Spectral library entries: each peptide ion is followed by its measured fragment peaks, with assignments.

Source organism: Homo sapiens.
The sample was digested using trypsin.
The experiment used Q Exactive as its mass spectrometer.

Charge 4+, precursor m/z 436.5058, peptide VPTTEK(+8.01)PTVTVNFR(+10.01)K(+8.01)
[
137.116 100 y1-H2O
582.348 81 y4
782.464 71 y6
173.129 62 internal-TV-CO
1079.632 61 y9
171.113 50 internal-PT-CO
681.415 41 y5
248.149 40 internal-EK(+8.01)-H2O
199.108 35 internal-PT
540.320 31 y9 2+
565.317 29 y4-NH3
446.239 28
468.307 27 y3
181.097 27 internal-PT-H2O
201.124 25 internal-TV
646.355 21
881.532 21 y7
203.103 19 internal-TT
185.092 18 internal-TT-H2O
943.523 17
391.736 14 y6 2+
169.134 14 a2
982.578 14 y8
130.086 13
1061.610 13
545.308 13
765.430 12 y6-NH3
411.739 12 y14 4+
282.145 12 internal-PTT-H2O
175.107 11 internal-TT-CO
564.327 11
332.196 11
441.270 11 y7 2+
664.381 10 b6
399.224 9 b4
541.334 9
280.166 9 b3-H2O
185.127 9
314.135 9
429.197 9 internal-PTTE
674.384 9
516.299 8 y13 3+
542.349 8
360.548 8 y9 3+
291.677 8 y4 2+
581.348 8
197.129 8 b2
648.347 8
129.102 7
381.214 7 b7 2+
491.794 7 y8 2+
157.098 7
321.236 7 y2
764.444 7
547.297 7
422.737 7 b8-H2O 2+
608.373 7 y10 2+
407.237 7
666.352 7
231.097 7 internal-TE
300.156 7 internal-PTT
341.212 6 y5 2+
745.420 6
266.159 6 internal-EK(+8.01)
]
Probability correct: 0.99